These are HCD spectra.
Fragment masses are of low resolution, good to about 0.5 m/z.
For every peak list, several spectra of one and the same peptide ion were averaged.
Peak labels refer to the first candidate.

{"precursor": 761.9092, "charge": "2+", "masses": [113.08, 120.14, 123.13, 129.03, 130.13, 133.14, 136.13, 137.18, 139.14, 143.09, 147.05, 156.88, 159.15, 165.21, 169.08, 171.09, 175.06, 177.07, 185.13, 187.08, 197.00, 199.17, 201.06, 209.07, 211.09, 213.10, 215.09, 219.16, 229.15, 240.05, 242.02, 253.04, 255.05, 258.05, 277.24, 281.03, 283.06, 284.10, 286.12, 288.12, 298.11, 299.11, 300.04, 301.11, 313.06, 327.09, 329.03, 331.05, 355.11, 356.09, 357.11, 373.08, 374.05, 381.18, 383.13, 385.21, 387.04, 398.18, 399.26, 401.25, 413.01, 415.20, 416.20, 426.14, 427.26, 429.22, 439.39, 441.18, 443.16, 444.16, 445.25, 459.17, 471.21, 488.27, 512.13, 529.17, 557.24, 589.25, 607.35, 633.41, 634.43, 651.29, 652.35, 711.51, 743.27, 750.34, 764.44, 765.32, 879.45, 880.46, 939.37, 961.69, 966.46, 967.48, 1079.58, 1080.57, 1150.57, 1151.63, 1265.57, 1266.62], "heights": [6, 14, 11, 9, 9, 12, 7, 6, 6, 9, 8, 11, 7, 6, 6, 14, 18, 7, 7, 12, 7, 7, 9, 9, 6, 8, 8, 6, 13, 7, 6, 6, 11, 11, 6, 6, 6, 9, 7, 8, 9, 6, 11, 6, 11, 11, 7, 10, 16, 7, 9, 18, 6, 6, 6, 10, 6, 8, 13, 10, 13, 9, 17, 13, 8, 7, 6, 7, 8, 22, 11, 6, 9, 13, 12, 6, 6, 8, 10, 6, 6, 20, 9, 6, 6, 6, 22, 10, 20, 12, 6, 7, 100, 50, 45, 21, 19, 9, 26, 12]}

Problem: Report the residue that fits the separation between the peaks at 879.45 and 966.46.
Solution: Taking the difference yields 87.01, in agreement with serine (S), residue mass 87.03.

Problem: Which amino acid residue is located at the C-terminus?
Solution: Arginine, i.e. R.

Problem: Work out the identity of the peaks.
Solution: y1 +R at 175.06, y2 +L at 288.12, y3 +I at 401.25, y4 +S at 488.27, y5 +Y at 651.29, y6 +I at 764.44, y7 +D at 879.45, y8 +S at 966.46, y9 +I at 1079.58, y10 +A at 1150.57, y11 +D at 1265.57, b3 +SGL at 258.05, b4 +D at 373.08, b5 +A at 444.16, b6 +I at 557.24, y3-H2O at 383.13, y4-NH3 at 471.21, b3-H2O at 240.05, b4-H2O at 355.11, b5-H2O at 426.14, a5 at 416.20, a6 at 529.17, immonium Y at 136.13, b4+i at 374.05, y5+i at 652.35, y6+i at 765.32, y7+i at 880.46, y8+i at 967.48, y9+i at 1080.57, y10+i at 1151.63, y11+i at 1266.62

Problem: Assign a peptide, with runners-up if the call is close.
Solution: SGLDAISDIYSILR
Posterior probability: 99%

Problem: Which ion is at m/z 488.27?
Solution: It is y4 at m/z 488.27: the last 4 residues (SILR), charge 1+.

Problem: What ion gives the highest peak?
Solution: Ion y8 is the peak at m/z 966.46: the last 8 residues (SDIYSILR), charge 1+.